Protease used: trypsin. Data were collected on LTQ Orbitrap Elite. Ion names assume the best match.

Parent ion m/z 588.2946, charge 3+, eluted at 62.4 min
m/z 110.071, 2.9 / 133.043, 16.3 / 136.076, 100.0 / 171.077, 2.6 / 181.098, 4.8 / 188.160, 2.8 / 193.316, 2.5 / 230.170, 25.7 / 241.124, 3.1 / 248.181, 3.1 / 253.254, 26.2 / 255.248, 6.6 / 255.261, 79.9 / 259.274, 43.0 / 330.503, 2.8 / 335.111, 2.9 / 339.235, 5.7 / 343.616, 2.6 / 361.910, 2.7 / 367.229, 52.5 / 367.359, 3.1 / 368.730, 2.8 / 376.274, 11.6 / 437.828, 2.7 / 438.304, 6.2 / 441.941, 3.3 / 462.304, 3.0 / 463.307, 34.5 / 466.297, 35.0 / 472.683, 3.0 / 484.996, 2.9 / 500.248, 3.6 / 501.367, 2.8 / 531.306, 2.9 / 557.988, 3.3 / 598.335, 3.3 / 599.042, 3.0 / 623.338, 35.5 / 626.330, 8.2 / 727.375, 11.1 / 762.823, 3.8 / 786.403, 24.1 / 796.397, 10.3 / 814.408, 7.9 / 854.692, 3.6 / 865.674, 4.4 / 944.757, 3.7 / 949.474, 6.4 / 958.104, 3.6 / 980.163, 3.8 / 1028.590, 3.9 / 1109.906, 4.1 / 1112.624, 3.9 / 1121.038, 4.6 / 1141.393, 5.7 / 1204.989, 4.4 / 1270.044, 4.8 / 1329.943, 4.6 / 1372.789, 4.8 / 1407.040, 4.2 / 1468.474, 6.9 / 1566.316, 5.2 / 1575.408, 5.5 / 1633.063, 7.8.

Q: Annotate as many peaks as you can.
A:
imm H 110.071
imm C(cam) 133.043
imm Y 136.076
tag ion 230.170
a1 339.235
b1 367.229
y1 376.274
a2 438.304
y2 463.307
b2 466.297
a3 598.335
y3 623.338
b3 626.330
b4 727.375
y4 786.403
b5-18 796.397
b5 814.408

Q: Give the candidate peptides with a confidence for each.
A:
- [+229.1629]-HVC[+57.0215]TSYYC[+57.0215]SK[+229.1629] (near certain, 99%)

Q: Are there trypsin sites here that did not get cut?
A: It has none.

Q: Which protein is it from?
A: Myticin-B (P82102), residues 23 to 32; the same sequence is also encoded elsewhere (other genes: 1).